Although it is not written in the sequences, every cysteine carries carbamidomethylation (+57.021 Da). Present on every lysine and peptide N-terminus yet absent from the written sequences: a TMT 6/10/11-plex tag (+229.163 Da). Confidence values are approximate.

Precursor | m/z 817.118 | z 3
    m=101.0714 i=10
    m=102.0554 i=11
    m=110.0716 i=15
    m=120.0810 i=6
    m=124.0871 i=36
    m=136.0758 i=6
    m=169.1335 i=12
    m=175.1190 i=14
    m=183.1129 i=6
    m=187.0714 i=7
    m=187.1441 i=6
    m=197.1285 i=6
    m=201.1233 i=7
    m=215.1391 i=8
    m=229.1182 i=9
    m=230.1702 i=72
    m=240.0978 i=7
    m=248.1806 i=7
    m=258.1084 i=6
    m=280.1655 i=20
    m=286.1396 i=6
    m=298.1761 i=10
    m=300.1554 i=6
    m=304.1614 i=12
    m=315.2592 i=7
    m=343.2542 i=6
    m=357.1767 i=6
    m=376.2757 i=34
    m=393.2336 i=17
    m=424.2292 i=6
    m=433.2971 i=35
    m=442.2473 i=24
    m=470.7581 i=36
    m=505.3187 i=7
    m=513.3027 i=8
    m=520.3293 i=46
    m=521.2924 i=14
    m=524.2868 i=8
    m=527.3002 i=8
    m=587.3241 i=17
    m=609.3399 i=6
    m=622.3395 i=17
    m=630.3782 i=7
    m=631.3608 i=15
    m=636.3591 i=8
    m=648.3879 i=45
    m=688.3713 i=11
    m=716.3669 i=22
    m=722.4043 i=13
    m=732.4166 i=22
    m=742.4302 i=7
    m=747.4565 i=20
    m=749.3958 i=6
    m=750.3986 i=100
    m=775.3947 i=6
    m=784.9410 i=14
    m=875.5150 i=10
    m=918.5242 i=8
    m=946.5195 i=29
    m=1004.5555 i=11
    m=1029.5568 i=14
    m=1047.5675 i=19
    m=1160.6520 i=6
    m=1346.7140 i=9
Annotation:
376.2757	y1
433.2971	y2
520.3293	y3
648.3879	y4
747.4565	y5
875.5150	y6
1004.5555	y7
393.2336	b1
521.2924	b2
622.3395	b3
750.3986	b4
946.5195	b6
1047.5675	b7
1160.6520	b8
1346.7140	b10
630.3782	y4-18
631.3608	y4-17
1029.5568	b7-18
722.4043	a4
918.5242	a6
169.1335	int PV-28
183.1129	int VT-18
187.0714	int GE
187.1441	int TL-28
197.1285	int PV
201.1233	int VT
215.1391	int TL
229.1182	int EV
240.0978	int EQ-18
258.1084	int EQ
280.1655	int PVT-18
286.1396	int GEV
298.1761	int PVT
300.1554	int LGE
357.1767	int VEQ
101.0714	Imm-Q
102.0554	Imm-E
136.0758	Imm-Y
230.1702	intact tag
ID: YQTQPVTLGEVEQVQSGK
P(correct): 99%
Chemical formula: C102[13C]8H179N25[15N]2O35
Share of listed intensity explained: 68%
Bond coverage: 15 of 17
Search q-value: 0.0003
Taxon: Mus musculus
Observed mass: 2448.332 Da

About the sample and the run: The sample was prepared from Mus musculus. The proteins had been digested by trypsin. Setup: Q Exactive HF, HCD.